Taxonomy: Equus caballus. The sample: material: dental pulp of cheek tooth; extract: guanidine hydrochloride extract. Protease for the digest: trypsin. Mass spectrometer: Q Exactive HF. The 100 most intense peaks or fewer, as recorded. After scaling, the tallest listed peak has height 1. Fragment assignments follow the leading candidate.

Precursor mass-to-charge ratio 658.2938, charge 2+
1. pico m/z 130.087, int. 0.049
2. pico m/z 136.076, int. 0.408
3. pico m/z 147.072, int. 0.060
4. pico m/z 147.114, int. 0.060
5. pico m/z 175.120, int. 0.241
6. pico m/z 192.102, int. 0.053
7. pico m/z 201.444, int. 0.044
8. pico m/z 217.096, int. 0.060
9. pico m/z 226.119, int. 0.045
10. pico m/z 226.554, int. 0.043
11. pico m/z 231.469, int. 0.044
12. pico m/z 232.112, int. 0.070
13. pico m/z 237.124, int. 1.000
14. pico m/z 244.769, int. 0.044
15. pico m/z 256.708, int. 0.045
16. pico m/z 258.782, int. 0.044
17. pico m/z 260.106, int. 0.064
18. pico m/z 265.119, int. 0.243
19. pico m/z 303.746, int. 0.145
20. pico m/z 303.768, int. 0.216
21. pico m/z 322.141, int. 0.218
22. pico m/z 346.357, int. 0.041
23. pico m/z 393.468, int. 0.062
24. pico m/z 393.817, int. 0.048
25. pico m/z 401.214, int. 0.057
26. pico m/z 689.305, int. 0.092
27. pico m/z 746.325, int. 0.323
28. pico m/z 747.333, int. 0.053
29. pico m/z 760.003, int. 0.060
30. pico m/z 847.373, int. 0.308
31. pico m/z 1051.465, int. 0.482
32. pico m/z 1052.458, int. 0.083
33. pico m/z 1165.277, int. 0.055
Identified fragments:
237.124,a2
1051.465,y9
136.076,immonium Y
746.325,y6
847.373,y7
265.119,b2
175.120,y1
322.141,b3
689.305,y5
747.333,y6 isotope
226.119,internal-PQ
Candidate sequences:
- TYGFTGPQC(cam)ER - very high
Molecular formula: C56H82N16O19S
Calculated mass: 1314.5663 Da
Precursor mass error: +5.1 ppm
Intensity explained: 70%
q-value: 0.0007
Source protein: Fibrillin-1 (FBN1, F7CKI7)
Residues: 169-179
Observed mass: 1314.573 Da
Peptide ends: one end was not made by the enzyme
Residues whose order the peaks leave open: T1-Y2, P7-E10